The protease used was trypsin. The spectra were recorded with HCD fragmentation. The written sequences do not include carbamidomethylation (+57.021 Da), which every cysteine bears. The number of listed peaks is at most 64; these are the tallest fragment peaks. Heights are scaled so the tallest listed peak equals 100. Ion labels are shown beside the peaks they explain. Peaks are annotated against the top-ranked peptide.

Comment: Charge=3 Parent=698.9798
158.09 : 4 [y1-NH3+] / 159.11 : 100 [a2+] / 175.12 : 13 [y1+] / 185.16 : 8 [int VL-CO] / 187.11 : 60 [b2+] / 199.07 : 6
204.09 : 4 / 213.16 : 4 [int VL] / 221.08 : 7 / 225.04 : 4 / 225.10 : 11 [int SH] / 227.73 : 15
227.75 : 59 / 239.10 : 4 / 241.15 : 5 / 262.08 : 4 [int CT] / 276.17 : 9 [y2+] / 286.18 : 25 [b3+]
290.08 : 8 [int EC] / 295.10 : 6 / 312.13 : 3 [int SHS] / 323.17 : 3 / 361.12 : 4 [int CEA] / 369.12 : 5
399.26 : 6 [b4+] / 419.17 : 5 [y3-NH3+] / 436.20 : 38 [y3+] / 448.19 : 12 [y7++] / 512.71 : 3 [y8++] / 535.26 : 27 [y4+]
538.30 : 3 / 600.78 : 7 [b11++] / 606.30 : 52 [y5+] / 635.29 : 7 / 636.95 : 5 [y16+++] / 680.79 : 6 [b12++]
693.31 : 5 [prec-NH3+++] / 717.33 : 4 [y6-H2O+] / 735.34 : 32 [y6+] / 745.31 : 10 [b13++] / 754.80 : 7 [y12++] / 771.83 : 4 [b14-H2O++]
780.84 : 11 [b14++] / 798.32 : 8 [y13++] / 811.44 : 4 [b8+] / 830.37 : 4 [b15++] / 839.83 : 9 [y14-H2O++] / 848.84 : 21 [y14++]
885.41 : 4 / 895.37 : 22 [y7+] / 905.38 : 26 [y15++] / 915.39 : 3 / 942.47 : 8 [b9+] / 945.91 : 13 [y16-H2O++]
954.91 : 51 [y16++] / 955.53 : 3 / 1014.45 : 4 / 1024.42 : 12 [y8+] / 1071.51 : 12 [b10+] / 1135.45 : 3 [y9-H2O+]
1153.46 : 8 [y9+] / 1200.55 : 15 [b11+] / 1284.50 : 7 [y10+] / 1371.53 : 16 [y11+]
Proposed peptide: SVVLTSHSMEECEAVCTR
Estimated probability: 99%
Chemical formula: C83H139N25O32S3
Precursor error: -0.2 ppm
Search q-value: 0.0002
Observed mass: 2093.918 Da